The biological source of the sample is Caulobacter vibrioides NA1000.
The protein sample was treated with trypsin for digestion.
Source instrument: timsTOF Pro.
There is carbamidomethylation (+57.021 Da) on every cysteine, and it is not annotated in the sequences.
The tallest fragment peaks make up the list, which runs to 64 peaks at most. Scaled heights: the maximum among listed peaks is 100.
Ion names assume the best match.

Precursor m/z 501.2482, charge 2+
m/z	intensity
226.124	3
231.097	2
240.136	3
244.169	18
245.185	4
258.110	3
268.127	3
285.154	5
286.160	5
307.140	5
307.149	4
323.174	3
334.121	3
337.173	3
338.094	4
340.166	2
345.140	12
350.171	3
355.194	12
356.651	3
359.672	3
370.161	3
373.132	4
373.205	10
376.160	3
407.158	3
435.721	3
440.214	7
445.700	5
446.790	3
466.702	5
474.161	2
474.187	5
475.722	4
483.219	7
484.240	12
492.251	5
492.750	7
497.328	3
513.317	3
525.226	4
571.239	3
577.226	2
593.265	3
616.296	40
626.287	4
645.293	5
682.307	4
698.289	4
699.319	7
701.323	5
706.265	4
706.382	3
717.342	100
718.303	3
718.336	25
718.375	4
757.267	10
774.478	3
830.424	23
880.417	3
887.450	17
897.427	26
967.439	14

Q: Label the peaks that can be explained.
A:
| m/z | ion |
|---|---|
| 244.169 | y2 +PK |
| 373.205 | y3 +E |
| 616.296 | y5 +DQ |
| 717.342 | y6 +T |
| 830.424 | y7 +L |
| 887.450 | y8 +G |
| 285.154 | b3 +NGL |
| 355.194 | y3-H2O |
| 484.240 | y4-NH3 |
| 699.319 | y6-H2O |
| 350.171 | y6-H2O^2+ |
| 435.721 | y8-NH3^2+ |
| 268.127 | b3-NH3 |
| 483.219 | b5-H2O |
| 492.251 | p-H2O^2+ |
| 258.110 | internal QE |
| 345.140 | internal TDQ |

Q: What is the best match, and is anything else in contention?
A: NGLTDQEPK
How sure: 99%
Other candidates: none